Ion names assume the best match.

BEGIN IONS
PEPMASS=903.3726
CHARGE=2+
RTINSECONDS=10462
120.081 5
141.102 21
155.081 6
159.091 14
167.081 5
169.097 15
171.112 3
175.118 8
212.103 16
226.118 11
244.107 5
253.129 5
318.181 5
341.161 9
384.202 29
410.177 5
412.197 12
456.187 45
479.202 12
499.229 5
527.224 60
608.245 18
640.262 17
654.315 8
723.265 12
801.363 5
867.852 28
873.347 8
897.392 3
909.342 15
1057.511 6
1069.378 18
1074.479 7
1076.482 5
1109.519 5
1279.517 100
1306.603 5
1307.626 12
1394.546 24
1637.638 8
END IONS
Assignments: 479.202: y4; 608.245: y5 +E; 723.265: y6 +D; 909.342: y7 +W; 1069.378: y8 +C[Carbamidomethyl]; 1279.517: y10 +PL; 640.262: y10++; 1394.546: y11 +D; 1637.638: y13 +GW; 867.852: y14++ +P; 169.097: b2 +AP; 226.118: b3 +G; 412.197: b4 +W; 527.224: b5 +D; 897.392: b8 +PLC[Carbamidomethyl]; 141.102: a2; 384.202: a4; 499.229: a5; 155.081: int(PG); 244.107: int(GW); 341.161: int(PGW); 456.187: int(PGWD); 159.091: immonium W
Sequence: APGWDPLC[Carbamidomethyl]WDEC[Carbamidomethyl]RGS
Chance of being right: 99%
Mods: carbamidomethylation on C8 and carbamidomethylation on C12
Molecular formula: C77H108N22O25S2
Monoisotopic mass: 1804.7297 Da
Precursor mass error: +0.5 ppm
Intensity explained: 81%
From protein: IgGFc-binding protein (FCGBP, Q9Y6R7)
Taxon: Homo sapiens
Order not fixed by the main ion series: P6-L7, C12-S15

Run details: Sampled organism(s): Homo sapiens. Sample conditions: material: colorectal tissue, microdissected cells (FFPE); clinical group: normal mucosa. Ions fragmented via HCD.